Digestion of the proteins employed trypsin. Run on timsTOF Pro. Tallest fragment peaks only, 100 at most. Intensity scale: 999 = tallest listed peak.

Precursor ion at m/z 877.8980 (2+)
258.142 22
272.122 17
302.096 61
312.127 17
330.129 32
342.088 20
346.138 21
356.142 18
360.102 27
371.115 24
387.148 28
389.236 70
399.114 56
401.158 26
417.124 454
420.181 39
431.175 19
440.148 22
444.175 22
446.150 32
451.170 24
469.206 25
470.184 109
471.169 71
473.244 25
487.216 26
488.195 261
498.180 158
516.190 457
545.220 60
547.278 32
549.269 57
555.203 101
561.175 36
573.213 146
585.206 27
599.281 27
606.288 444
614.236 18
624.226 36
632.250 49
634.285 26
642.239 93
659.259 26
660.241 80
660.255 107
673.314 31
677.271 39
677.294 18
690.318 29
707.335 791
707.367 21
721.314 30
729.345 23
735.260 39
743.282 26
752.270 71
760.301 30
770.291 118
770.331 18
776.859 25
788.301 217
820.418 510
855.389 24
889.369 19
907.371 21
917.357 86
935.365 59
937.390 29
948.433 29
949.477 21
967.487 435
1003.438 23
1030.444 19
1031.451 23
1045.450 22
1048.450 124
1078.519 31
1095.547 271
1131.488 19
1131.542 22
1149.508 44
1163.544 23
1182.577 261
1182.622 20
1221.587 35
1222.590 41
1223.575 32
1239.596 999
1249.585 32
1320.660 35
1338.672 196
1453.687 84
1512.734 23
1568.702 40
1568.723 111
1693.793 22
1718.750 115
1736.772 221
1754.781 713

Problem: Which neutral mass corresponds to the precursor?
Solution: Using (m/z − 1.00728) × 2, the mass is 1753.781 Da.

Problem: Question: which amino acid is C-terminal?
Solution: Lysine, i.e. K.

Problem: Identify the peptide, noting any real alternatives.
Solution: GEDDVGSQFLTGC[+57.0215]LEK
Confidence in the match: firm

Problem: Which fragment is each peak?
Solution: 258.142 is y2-H2O, 272.122 is int. DVG, 302.096 is b3, 330.129 is int. DDV, 360.102 is int. EDD, 387.148 is int. DDVG, 389.236 is y3, 399.114 is b4-H2O, 417.124 is b4, 488.195 is a5, 498.180 is b5-H2O, 516.190 is b5, 545.220 is a6, 549.269 is y4, 555.203 is b6-H2O, 573.213 is b6, 606.288 is y5, 632.250 is a7, 642.239 is b7-H2O, 660.241 is b7, 707.335 is y6, 760.301 is a8, 770.291 is b8-H2O, 788.301 is b8, 820.418 is y7, 907.371 is a9, 917.357 is b9-H2O, 935.365 is b9, 949.477 is y8-H2O, 967.487 is y8, 1030.444 is b10-H2O, 1031.451 is b10-H2O 13C, 1048.450 is b10, 1078.519 is y9-NH3, 1095.547 is y9, 1131.488 is b11-H2O, 1149.508 is b11, 1182.577 is y10, 1221.587 is y11-H2O, 1222.590 is y11-H2O 13C, 1239.596 is y11, 1320.660 is y12-H2O, 1338.672 is y12, 1453.687 is y13, 1568.723 is y14, 1754.781 is prec

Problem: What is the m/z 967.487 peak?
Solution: For m/z 967.487, the assignment is y8: the last 8 residues (FLTGCLEK), charge 1+.

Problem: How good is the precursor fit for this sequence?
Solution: Calculated m/z: 877.8987; error: -0.8 ppm.